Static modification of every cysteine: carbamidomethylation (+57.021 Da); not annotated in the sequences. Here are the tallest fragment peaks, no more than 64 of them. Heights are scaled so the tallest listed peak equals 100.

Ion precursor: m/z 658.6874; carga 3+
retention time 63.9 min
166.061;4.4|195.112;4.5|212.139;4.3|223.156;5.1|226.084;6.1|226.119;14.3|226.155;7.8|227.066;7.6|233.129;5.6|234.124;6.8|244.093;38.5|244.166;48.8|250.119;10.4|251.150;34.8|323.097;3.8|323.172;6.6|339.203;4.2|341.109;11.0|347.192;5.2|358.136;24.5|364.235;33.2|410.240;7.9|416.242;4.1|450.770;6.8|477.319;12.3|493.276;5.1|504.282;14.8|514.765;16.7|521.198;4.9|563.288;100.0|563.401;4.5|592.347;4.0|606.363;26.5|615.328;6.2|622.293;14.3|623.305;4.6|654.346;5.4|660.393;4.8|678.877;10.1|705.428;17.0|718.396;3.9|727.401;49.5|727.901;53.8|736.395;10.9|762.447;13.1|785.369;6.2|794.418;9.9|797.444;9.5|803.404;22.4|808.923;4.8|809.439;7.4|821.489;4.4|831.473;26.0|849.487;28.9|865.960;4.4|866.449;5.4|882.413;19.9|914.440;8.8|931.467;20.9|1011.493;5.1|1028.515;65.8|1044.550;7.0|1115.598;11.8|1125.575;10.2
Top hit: LHIIEVGSPPQGNQPYPK (confidence 0.99)
Monoisotopic mass: 1973.0371 Da; Precursor mass error: +1.7 ppm; Bond coverage: 12 of 17; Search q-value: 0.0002; Species: Ramazzottius varieornatus; Neutral mass: 1973.040 Da
Ions assigned: [(195.112, "internal-PP"), (223.156, "a(2)"), (226.119, "internal-PQ"), (226.155, "y(2)-18"), (244.166, "y(2)"), (251.150, "b(2)"), (323.172, "internal-PPQ"), (364.235, "b(3)"), (416.242, "b(8)-18^2"), (477.319, "b(4)"), (493.276, "internal-HIIE"), (504.282, "y(4)"), (514.765, "y(9)^2"), (563.288, "y(10)^2"), (606.363, "b(5)"), (622.293, "internal-PPQGNQ"), (705.428, "b(6)"), (762.447, "b(7)"), (803.404, "y(7)"), (821.489, "a(8)"), (831.473, "b(8)-18"), (849.487, "b(8)"), (914.440, "y(8)-17"), (931.467, "y(8)"), (1011.493, "y(9)-17"), (1028.515, "y(9)"), (1125.575, "y(10)")]

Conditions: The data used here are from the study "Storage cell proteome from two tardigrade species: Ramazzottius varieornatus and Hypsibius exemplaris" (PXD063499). The study's record names Ramazzottius varieornatus and Hypsibius exemplaris. Sample details: material: storage cells; treatment: starved 48 h. Digestion: trypsin. Mass spectrometer Orbitrap Exploris 480, fragmentation HCD.